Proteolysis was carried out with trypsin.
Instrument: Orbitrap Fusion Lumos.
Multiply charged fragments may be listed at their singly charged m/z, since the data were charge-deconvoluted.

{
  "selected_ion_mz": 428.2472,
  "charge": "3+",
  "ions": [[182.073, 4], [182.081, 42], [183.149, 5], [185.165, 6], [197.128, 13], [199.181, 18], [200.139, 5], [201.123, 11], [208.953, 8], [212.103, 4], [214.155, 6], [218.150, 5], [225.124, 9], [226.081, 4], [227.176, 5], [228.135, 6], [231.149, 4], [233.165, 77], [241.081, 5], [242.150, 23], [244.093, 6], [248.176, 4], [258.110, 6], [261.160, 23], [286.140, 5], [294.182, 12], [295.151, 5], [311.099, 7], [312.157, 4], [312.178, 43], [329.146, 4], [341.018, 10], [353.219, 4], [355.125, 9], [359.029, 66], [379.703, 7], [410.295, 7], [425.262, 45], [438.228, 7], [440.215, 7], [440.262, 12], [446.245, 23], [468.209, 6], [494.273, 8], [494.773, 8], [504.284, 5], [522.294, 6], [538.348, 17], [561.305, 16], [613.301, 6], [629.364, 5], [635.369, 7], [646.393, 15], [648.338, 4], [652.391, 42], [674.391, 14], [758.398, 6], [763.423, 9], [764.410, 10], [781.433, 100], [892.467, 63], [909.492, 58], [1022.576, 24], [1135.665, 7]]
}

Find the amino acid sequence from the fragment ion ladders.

The precursor sits at m/z 428.2472 with charge 3+, so the neutral mass is 1281.720 Da.

y fragments, read from the C-terminus, starting with one water and one proton (19.018):
y2 312.178: +293.160 = a gap (could be H + R, in either order)
y3 425.262: +113.084 = L/I
y4 538.348: +113.086 = L/I
y5 652.391: +114.043 = N
y6 781.433: +129.042 = E
y7 909.492: +128.059 = Q
y8 1022.576: +113.084 = L/I
y9 1135.665: +113.089 = L/I
Whole peptide (MH+) minus the last y ion: 147.06 = F

Partial sequence: FLLQENLL(293.160 Da). Leu and Ile weigh the same, so both are written L.

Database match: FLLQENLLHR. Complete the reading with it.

The gap of 293.160 is HR, calculated 293.160.
Total: 1281.719 Da calculated, 1281.720 Da from the precursor.

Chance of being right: 99%
Matched peaks:
m/z 312.178: y2
m/z 425.262: y3
m/z 538.348: y4
m/z 652.391: y5
m/z 781.433: y6
m/z 909.492: y7
m/z 1022.576: y8
m/z 1135.665: y9
m/z 261.160: b2
m/z 295.151: y2-NH3
m/z 635.369: y5-NH3
m/z 763.423: y6-H2O
m/z 764.410: y6-NH3
m/z 892.467: y7-NH3
m/z 446.245: y7-H2O++
m/z 233.165: a2
m/z 199.181: int(LL-CO)
m/z 200.139: int(NL-CO)
m/z 214.155: int(LQ-CO)
m/z 226.081: int(EN-H2O)
m/z 227.176: int(LL)
m/z 228.135: int(NL)
m/z 242.150: int(LQ)
m/z 244.093: int(EN)
m/z 258.110: int(QE)